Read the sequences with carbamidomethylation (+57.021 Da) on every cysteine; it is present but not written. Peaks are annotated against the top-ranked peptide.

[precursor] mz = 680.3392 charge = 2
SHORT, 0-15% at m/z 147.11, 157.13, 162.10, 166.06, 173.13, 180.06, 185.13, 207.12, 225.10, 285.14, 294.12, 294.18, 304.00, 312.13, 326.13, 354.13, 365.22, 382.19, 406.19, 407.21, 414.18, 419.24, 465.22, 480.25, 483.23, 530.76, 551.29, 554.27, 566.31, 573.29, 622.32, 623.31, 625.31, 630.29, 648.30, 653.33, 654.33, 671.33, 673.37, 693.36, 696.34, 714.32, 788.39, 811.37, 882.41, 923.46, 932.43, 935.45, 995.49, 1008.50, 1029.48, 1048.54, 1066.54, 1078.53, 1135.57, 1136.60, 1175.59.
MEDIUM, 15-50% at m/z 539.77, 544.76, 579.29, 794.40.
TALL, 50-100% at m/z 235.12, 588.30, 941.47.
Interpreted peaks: 673.37 (y7+); 788.39 (y8+ +D); 935.45 (y9+ +F); 1048.54 (y10+ +I); 1135.57 (y11+ +S); 225.10 (b2+ +SH); 312.13 (b3+ +S); 294.12 (b3-H2O+); 407.21 (b4-H2O+); 554.27 (b5-H2O+); 671.33 (prec-H2O++)
Suggested sequence: SHSIFDGLEGAAR
ID confidence: fairly confident, 85%
Modifications: none
Bonds covered: 5 of 12
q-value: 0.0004
Residues the ladder does not order: S1-H2, G7-R13
Likely also present: AIPHFTAAADAFK [z=2] - 147.11 (y1+); 185.13 (b2+); 294.18 (y2+); 365.22 (y3+); 419.24 (b4+); 480.25 (y4+); 551.29 (y5+); 566.31 (b5+); 622.32 (y6+); 693.36 (y7+); 794.40 (y8+); 941.47 (y9+); 995.49 (b10+); 1066.54 (b11+); 1078.53 (y10+); 1175.59 (y11+)

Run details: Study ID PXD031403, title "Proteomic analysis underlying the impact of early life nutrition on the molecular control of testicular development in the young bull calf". Origin (species): Bos taurus. Sample details: material: testes parenchyma. Cleavage enzyme: trypsin. Which instrument and fragmentation? Q Exactive and HCD.